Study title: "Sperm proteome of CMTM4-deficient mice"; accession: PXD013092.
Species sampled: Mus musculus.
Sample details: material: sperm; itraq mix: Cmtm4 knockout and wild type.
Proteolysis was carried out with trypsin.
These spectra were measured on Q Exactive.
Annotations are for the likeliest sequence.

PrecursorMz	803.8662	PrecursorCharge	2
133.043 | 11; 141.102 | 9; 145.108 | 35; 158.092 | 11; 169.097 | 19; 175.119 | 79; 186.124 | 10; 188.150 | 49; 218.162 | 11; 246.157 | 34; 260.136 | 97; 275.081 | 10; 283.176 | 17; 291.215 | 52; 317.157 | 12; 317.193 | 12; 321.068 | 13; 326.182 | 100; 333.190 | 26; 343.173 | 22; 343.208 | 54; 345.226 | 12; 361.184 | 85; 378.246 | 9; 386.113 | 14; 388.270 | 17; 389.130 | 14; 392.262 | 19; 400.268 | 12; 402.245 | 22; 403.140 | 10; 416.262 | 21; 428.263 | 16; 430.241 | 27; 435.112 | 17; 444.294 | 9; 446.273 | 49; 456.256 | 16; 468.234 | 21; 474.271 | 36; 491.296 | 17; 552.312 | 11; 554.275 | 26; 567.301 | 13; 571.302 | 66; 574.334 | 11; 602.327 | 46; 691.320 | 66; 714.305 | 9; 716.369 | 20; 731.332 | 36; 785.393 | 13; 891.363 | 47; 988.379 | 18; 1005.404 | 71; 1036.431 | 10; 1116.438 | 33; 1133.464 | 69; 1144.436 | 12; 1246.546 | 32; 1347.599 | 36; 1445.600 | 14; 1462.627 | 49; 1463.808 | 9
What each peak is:
175.12,y1+ +R
246.16,y2+ +A
343.21,y3+ +P
571.30,y5+ +PM
731.33,y6+ +C(cam)
891.36,y7+ +C(cam)
1005.40,y8+ +N
1246.55,y10+ +LQ
1347.60,y11+ +T
260.14,b1+ +(itraq4)-D
361.18,b2+ +T
474.27,b3+ +L
602.33,b4+ +Q
716.37,b5+ +N
1036.43,b7+ +C(cam)C(cam)
158.09,y1-NH3+
326.18,y3-NH3+
554.28,y5-NH3+
714.31,y6-NH3+
988.38,y8-NH3+
343.17,b2-H2O+
456.26,b3-H2O+
333.19,a2+
446.27,a3+
574.33,a4+
141.10,int. PA-CO
169.10,int. PA
275.08,int. NC(cam)
321.07,int. C(cam)C(cam)
389.13,int. C(cam)PM
403.14,int. QNC(cam)
435.11,int. NC(cam)C(cam)
133.04,imm(C(cam))
145.11,cleaved tag
Likeliest peptide: (itraq4)-DTLQNC(cam)C(cam)PMPAR
Match confidence: 99%
Modifications: an iTRAQ 4-plex tag on the N-terminus, carbamidomethylation on C6 and carbamidomethylation on C7
Precursor error: -0.3 ppm
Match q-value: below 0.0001
Organism: Mus musculus
Measured neutral mass: 1605.718 Da
Order not fixed by the main ion series: P8-M9